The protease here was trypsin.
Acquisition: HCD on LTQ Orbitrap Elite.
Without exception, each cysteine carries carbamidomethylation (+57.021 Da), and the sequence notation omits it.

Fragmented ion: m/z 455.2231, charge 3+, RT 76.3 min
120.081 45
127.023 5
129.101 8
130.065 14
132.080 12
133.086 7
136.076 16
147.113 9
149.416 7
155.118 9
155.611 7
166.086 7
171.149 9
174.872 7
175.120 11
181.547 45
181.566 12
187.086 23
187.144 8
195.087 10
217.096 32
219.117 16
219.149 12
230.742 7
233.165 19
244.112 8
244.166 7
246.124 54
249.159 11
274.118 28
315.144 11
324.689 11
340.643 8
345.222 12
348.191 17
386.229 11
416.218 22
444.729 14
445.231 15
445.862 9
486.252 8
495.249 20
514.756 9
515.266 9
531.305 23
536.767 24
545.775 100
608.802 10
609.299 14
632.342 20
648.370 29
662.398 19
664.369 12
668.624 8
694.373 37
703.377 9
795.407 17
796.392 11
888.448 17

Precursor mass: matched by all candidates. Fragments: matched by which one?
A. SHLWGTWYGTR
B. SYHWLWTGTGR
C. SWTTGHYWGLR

SWTTGHYWGLR, choice C.

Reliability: 0.99
Fragment annotation: 175.120 [y1] | 345.222 [y3] | 531.305 [y4] | 694.373 [y5] | 416.218 [y6 2+] | 888.448 [y7] | 444.729 [y7 2+] | 495.249 [y8 2+] | 545.775 [y9 2+] | 274.118 [b2] | 486.252 [y8-H2O 2+] | 536.767 [y9-H2O 2+] | 246.124 [a2] | 136.076 [immonium Y] | 445.231 [y7 2+ M+1]